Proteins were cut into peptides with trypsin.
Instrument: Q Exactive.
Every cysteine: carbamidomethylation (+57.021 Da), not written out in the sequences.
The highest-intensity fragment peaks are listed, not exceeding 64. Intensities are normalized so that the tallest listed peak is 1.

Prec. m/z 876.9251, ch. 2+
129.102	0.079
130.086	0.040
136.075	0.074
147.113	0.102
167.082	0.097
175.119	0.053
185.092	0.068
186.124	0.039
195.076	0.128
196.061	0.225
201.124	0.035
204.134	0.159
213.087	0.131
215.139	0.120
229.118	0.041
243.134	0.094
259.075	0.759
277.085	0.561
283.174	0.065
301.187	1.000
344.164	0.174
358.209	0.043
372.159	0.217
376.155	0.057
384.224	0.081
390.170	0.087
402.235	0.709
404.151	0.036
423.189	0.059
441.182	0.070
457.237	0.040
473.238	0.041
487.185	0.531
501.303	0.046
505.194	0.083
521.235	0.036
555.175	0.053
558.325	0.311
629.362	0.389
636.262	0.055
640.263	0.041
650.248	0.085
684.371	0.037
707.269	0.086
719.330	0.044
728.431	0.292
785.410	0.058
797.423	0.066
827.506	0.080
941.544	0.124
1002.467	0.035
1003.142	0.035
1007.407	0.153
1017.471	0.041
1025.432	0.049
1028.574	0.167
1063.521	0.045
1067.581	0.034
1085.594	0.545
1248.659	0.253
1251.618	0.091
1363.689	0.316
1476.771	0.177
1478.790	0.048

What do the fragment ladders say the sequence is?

The precursor ion at m/z 876.9251 carries charge 2+, so its neutral mass is 1751.836 Da.

y fragments, read from the C-terminus, starting with one water and one proton (19.018):
y1 147.113: +128.095 = K
y2 204.134: +57.021 = G
y3 301.187: +97.053 = P
y4 402.235: +101.048 = T
y5 501.303: +99.068 = V
y6 558.325: +57.022 = G
y7 629.362: +71.037 = A
y8 728.431: +99.069 = V
y9 827.506: +99.075 = V
y10 941.544: +114.038 = N
y11 1028.574: +87.030 = S
y12 1085.594: +57.020 = G
y13 1248.659: +163.065 = Y
y14 1363.689: +115.030 = D
y15 1476.771: +113.082 = L/I
Going from the last y ion to the whole peptide (MH+): 276.07 = a gap that could be E + M(+15.99)

Reading the b ions from the N-terminus, with a proton (1.007) as the start:
b2 277.085: +276.078 = a gap that could be E + M(+15.99)
b3 390.170: +113.085 = L/I
b4 505.194: +115.024 = D
b 1025.432: +520.238 = a gap of unknown composition

So far the sequence reads <276.078>LDYGSNVVAGVTPGK, with masses in place of the unread parts. Any L could be I.

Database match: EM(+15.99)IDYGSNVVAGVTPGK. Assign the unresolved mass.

EM(+15.99) accounts for the 276.078 gap (calc. 276.078).
Its calculated mass is 1751.840 Da, and the precursor gives 1751.836.

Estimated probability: 99%
Explained peaks:
- y(1)-H2O, 129.102
- y(1)-NH3, 130.086
- imm(Y), 136.075
- y(1), 147.113
- y(2)-H2O, 186.124
- internal VT, 201.124
- y(2), 204.134
- b(2)-CH4SO, 213.087
- internal ID, 229.118
- b(2)-H2O, 259.075
- b(2), 277.085
- y(3)-H2O, 283.174
- y(3), 301.187
- b(3)-H2O, 372.159
- internal M(+15.99)ID, 376.155
- y(4)-H2O, 384.224
- b(3), 390.170
- y(4), 402.235
- b(4)-H2O, 487.185
- y(5), 501.303
- b(4), 505.194
- y(6), 558.325
- y(7), 629.362
- b(5)-H2O, 650.248
- b(6)-H2O, 707.269
- y(8), 728.431
- y(9), 827.506
- y(10), 941.544
- b(9)-H2O, 1007.407
- b(9), 1025.432
- y(11), 1028.574
- y(12)-H2O, 1067.581
- y(12), 1085.594
- y(13), 1248.659
- y(14), 1363.689
- y(15), 1476.771